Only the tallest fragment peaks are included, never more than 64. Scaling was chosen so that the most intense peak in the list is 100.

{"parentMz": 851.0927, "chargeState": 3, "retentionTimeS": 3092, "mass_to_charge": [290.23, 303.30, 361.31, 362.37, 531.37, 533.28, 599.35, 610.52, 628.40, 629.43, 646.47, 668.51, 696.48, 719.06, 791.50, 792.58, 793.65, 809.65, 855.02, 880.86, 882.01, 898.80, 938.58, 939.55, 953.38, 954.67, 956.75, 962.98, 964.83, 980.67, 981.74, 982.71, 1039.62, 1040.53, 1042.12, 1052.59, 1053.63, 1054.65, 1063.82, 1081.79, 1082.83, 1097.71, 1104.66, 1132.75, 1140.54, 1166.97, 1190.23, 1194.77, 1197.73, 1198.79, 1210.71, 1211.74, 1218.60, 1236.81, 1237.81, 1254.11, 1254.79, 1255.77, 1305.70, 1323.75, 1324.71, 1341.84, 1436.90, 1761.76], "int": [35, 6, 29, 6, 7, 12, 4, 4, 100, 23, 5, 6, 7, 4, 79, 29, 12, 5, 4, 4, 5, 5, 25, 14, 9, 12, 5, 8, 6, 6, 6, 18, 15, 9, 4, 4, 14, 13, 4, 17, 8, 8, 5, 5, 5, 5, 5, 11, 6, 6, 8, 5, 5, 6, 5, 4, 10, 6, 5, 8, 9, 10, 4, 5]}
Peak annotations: 290.23 is y2+, 361.31 is y3+, 531.37 is y5+, 628.40 is y6+, 791.50 is y7+, 533.28 is b2+, 696.48 is b3+, 982.71 is b6+, 1081.79 is b7+, 1194.77 is b8+, 1039.62 is b17++, 610.52 is y6-H2O+, 668.51 is a3+, 1053.63 is a7+, 954.67 is y8+ or a6+, 362.37 is y3+ M+1, 629.43 is y6+ M+1, 792.58 is y7+ M+1, 1082.83 is b7+ M+1
Proposed peptide: [iTRAQ8plex]-DLYANTVLSGGTTM[Dioxidation]YPGIADR, probability 0.85
Chemical formula: C103[13C]7H175N28[15N]O38S
Cleavages seen: 11 of 20
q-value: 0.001
Stretches of unproven order: D1-L2, A4-T6, S9-M14, D20-R21

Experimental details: In terms of species, the sample is from Rattus rattus. Recorded for this sample: material: INS-1E insulinoma cells; strain: INS-1E. For digestion, trypsin was used. Spectra from LTQ Orbitrap Velos, fragmentation method CID. MS2 resolution: low (0.5 m/z tolerance).